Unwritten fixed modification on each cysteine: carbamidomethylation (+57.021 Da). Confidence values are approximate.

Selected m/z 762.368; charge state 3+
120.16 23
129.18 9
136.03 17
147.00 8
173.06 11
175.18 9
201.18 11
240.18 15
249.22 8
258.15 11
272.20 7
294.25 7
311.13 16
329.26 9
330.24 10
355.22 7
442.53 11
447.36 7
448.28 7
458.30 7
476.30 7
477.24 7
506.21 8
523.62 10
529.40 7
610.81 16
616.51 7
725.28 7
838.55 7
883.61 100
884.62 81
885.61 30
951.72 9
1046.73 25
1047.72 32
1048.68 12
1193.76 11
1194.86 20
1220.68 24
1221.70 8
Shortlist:
  ISFVINYDIPMDSESYVHR | strong, 90%
Modified residues: none
Calculated mass: 2284.0834 Da
Cleavages seen: 4 of 18
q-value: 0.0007
Protein match: ATP-dependent RNA helicase DeaD (deaD, P57453)
Observed mass: 2284.082 Da
Order taken from the database: I1-S2, F3-V4, I5-I9, P10-H18
Interpreted peaks: y1 at 175.18 | y10 at 1220.68 | y10^2 at 610.81 | b2 at 201.18 | b4 at 447.36 | y2-H2O at 294.25 | b3-H2O at 330.24 | a2 at 173.06 | F immonium at 120.16 | Y immonium at 136.03 | y10 iso1 at 1221.70

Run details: Sample organism: Buchnera aphidicola str. APS (Acyrthosiphon pisum). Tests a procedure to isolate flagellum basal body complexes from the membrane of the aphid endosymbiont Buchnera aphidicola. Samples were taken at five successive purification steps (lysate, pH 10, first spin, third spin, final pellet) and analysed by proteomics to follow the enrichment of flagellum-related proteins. The sample: strain: APS (symbiont of Acyrthosiphon pisum); material: Buchnera cells isolated from pea aphids; host: Acyrthosiphon pisum line LSR1, 4th instar. The protein sample was treated with trypsin for digestion. The instrument in this experiment was Orbitrap Fusion. Fragment masses are of low resolution, good to about 0.5 m/z.